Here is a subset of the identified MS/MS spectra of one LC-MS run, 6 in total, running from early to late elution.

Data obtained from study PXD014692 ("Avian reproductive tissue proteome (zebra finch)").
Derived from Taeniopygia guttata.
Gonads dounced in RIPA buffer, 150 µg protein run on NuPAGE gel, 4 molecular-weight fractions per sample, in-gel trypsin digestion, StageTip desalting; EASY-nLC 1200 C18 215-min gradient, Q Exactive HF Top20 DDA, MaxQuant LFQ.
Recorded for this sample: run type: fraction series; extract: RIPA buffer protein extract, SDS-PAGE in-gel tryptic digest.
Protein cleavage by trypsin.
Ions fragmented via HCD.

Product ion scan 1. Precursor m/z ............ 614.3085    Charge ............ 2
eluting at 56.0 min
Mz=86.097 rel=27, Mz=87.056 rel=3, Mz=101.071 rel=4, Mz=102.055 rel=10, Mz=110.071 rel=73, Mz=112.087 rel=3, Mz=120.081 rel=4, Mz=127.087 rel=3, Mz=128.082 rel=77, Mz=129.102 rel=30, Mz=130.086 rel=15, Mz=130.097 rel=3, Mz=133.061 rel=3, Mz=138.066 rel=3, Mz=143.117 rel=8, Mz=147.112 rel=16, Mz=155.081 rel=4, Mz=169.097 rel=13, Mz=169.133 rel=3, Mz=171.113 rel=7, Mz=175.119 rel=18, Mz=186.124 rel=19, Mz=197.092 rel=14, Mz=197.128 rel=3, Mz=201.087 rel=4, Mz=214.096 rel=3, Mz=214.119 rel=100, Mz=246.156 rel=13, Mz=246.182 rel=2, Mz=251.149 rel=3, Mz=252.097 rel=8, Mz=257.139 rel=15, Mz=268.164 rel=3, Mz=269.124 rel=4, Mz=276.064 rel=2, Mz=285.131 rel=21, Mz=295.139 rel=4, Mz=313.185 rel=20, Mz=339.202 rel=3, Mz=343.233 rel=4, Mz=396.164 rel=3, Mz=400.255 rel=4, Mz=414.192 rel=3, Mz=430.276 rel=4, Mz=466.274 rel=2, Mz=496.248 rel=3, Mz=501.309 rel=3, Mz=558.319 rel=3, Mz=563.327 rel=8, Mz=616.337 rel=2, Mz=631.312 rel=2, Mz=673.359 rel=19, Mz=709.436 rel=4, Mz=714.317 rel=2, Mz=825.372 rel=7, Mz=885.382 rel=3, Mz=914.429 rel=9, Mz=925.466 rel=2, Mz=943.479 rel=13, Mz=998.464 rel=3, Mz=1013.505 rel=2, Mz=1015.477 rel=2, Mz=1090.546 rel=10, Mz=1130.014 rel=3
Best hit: HFEQQGTGPVK (confidence 99%)
What each peak is: 101.071 = imm Q, 102.055 = imm E, 110.071 = imm H, 120.081 = imm F, 129.102 = y1-H2O+, 130.086 = y1-NH3+, 147.112 = y1+, 246.182 = y2+, 257.139 = a2+, 285.131 = b2+, 343.233 = y3+, 396.164 = b3-H2O+, 400.255 = y4+, 501.309 = y5+, 558.319 = y6+, 885.382 = b8+, 925.466 = y9-H2O+, 943.479 = y9+, 1090.546 = y10+

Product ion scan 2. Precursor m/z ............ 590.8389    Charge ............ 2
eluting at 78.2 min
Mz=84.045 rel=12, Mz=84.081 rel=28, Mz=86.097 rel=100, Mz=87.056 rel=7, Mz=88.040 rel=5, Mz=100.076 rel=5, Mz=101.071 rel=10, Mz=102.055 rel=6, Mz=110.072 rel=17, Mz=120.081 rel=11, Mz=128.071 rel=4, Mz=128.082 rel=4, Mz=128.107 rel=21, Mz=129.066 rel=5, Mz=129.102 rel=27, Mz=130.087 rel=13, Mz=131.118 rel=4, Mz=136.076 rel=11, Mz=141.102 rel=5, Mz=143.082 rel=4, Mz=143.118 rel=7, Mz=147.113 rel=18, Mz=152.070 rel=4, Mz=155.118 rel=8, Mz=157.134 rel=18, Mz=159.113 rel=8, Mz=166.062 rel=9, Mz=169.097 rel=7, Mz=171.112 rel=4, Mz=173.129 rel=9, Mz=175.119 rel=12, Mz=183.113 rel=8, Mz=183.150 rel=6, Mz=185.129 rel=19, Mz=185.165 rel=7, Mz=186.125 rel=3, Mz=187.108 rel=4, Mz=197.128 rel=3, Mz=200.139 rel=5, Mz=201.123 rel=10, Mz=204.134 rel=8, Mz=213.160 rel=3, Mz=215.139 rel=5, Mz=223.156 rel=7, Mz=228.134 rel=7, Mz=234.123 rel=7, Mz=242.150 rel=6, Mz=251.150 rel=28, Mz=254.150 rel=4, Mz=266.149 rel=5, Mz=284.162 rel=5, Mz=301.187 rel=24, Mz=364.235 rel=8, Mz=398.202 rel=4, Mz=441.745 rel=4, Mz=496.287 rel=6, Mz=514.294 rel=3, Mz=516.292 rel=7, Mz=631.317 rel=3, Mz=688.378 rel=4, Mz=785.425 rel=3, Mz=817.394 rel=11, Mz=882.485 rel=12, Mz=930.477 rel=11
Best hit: (+42.01)-LQNLQLQPGK (confidence 85%)
What each peak is: 84.045 = imm Q-NH3, 84.081 = imm K-NH3, 86.097 = imm L/I, 87.056 = imm N, 101.071 = imm Q, 128.107 = a1+, 129.102 = y1-H2O+, 130.087 = y1-NH3+, 147.113 = y1+, 186.125 = y2-H2O+, 187.108 = y2-NH3+, 204.134 = y2+, 266.149 = b2-H2O+, 284.162 = b2+, 301.187 = y3+, 398.202 = b3+

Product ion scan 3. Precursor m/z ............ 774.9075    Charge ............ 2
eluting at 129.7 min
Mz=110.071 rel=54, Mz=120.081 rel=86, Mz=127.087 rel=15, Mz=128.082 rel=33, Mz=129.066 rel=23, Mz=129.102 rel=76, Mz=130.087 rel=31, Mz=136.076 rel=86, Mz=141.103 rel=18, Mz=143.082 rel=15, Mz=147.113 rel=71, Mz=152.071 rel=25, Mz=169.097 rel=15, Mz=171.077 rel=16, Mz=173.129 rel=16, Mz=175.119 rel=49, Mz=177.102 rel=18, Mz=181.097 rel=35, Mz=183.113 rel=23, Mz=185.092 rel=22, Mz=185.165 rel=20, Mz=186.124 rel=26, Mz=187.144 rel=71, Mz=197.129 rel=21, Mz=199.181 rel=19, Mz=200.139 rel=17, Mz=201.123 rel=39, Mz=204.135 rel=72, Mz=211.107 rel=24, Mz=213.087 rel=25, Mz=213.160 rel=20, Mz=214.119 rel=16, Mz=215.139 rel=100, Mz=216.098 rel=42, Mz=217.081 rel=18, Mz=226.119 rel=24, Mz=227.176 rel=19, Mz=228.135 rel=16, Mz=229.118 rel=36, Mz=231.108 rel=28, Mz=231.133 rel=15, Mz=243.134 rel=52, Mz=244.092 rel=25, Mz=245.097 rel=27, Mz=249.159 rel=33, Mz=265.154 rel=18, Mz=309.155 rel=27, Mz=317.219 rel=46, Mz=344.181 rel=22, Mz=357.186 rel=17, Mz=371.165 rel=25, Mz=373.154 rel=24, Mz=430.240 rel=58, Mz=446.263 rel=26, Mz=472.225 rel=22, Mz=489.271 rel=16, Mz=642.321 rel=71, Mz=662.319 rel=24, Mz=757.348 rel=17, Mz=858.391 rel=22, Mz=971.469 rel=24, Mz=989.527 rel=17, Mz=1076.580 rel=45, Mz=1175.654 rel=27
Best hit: M(+15.99)PQVSTDTLLEIGK picked at isotope +1 (confidence 95%)
What each peak is: 129.102 = y1-H2O+, 130.087 = y1-NH3+, 147.113 = y1+, 181.097 = b2-CH4SO+, 186.124 = y2-H2O+, 204.135 = y2+, 245.097 = b2+, 309.155 = b3-CH4SO+, 317.219 = y3+, 373.154 = b3+, 446.263 = y4+, 472.225 = b4+, 1076.580 = y10+, 1175.654 = y11+

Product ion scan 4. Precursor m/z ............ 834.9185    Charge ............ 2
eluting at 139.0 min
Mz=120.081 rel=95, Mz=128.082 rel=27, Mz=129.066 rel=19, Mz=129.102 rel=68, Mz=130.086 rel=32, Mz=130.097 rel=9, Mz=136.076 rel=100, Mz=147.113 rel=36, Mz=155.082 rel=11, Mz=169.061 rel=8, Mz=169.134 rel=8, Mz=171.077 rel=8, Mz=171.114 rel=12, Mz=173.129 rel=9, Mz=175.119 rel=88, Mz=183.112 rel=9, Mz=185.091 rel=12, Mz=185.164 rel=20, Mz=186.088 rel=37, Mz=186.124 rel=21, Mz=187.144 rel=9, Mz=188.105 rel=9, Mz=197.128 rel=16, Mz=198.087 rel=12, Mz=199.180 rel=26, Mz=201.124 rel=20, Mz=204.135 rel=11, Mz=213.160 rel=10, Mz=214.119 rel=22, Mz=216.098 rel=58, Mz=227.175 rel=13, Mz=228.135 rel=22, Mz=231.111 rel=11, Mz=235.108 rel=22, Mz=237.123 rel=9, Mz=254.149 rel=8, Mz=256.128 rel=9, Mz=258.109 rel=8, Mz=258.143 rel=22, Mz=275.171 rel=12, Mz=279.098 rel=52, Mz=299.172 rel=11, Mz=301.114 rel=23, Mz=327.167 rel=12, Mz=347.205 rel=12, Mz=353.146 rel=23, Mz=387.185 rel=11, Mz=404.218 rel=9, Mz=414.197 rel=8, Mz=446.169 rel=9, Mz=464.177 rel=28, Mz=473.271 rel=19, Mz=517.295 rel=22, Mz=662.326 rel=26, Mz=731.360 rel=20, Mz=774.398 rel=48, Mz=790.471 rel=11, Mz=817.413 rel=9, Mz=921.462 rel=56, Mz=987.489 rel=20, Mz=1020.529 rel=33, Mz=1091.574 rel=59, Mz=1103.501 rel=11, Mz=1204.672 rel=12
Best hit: YDGQIAVFGAELQEK picked at isotope +1 (confidence 99%)
What each peak is: 120.081 = imm F, 129.066 = internal GA, 129.102 = y1-H2O+, 130.086 = y1-NH3+, 136.076 = imm Y, 147.113 = y1+, 171.114 = internal AV, 186.088 = internal GQ, 258.109 = internal QE, 258.143 = y2-H2O+, 279.098 = b2+, 299.172 = internal GQI, 301.114 = internal DGQ, 387.185 = y3-NH3+, 404.218 = y3+, 414.197 = internal DGQI, 446.169 = b4-H2O+, 464.177 = b4+, 517.295 = y4+, 774.398 = y7+, 921.462 = y8+, 1020.529 = y9+, 1091.574 = y10+, 1204.672 = y11+

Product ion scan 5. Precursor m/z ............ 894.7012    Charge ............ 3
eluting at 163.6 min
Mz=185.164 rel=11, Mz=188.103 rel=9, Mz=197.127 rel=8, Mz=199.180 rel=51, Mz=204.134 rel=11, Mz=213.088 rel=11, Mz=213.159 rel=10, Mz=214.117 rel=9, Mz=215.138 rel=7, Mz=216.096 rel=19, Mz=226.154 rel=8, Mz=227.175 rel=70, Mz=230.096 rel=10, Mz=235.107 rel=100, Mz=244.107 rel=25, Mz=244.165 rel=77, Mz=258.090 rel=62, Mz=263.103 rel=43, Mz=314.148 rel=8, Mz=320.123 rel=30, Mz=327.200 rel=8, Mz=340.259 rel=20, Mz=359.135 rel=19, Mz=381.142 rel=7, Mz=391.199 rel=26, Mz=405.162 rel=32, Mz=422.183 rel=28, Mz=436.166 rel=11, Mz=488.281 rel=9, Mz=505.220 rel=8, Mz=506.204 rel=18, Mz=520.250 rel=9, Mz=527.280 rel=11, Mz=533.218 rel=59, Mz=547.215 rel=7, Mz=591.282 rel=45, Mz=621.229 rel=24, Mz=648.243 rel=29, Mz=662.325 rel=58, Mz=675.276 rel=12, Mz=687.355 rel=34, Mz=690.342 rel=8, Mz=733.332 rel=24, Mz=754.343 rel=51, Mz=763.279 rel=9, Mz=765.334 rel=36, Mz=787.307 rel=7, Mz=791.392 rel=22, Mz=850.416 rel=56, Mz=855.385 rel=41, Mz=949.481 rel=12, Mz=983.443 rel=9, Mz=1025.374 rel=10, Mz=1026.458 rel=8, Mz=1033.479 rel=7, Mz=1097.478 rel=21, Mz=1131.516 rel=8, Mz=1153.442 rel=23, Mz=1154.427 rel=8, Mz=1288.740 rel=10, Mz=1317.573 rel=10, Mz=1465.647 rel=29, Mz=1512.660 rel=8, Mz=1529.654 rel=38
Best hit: DFGWDPC(+57.02)FQPN(+0.98)GYNQTYAEM(+15.99)PK (confidence 90%)
What each peak is: 213.088 = internal DP, 226.154 = y2-H2O+, 230.096 = internal PC(+57.02)-CO, 235.107 = a2+, 244.107 = internal GW, 244.165 = y2+, 258.090 = internal PC(+57.02), 263.103 = b2+, 320.123 = b3+, 327.200 = y3-CH4SO+, 359.135 = internal GWD, 391.199 = y3+, 436.166 = internal C(+57.02)FQ, 506.204 = b4+, 520.250 = y4+, 527.280 = y5-CH4SO+, 533.218 = internal PC(+57.02)FQ, 547.215 = internal PN(+0.98)GYN, 591.282 = y5+, 621.229 = b5+, 675.276 = internal PN(+0.98)GYNQ, 690.342 = y6-CH4SO+, 733.332 = y13-CH4SO++, 754.343 = y6+, 765.334 = y13++, 791.392 = y7-CH4SO+, 855.385 = y7+, 983.443 = y8+, 1025.374 = b8+, 1097.478 = y9+, 1153.442 = b9+, 1317.573 = y11+, 1465.647 = y13-CH4SO+, 1512.660 = y13-NH3+, 1529.654 = y13+

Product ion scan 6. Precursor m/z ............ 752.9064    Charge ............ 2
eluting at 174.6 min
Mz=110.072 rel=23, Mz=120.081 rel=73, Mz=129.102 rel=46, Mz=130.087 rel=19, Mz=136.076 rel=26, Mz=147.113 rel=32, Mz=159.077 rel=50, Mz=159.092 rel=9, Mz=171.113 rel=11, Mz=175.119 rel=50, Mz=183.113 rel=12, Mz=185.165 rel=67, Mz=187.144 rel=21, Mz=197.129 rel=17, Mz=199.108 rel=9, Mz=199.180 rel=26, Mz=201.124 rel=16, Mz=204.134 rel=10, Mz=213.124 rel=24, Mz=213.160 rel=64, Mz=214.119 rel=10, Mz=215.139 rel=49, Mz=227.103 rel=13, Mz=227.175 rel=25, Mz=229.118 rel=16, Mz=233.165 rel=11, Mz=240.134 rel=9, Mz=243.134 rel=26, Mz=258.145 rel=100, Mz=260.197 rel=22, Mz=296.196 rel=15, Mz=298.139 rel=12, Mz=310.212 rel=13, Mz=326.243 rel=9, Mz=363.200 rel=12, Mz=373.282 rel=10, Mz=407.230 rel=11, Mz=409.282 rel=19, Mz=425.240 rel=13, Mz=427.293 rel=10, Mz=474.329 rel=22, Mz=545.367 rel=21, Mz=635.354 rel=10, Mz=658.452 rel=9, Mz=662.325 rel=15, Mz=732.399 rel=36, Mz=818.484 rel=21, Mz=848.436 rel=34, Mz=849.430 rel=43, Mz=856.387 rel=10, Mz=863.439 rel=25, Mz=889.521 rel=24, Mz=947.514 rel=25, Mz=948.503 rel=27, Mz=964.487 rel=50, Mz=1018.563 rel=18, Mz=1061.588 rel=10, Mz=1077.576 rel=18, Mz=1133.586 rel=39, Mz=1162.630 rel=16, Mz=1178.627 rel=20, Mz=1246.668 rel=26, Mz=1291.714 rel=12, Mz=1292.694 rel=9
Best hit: TGVLDEAC(+57.02)IATILK picked at isotope +1 (confidence 99%)
What each peak is: 129.102 = y1-H2O+, 130.087 = y1-NH3+, 147.113 = y1+, 159.077 = b2+, 240.134 = b3-H2O+, 258.145 = b3+, 260.197 = y2+, 373.282 = y3+, 474.329 = y4+, 545.367 = y5+, 658.452 = y6+, 818.484 = y7+, 889.521 = y8+, 1018.563 = y9+, 1133.586 = y10+, 1246.668 = y11+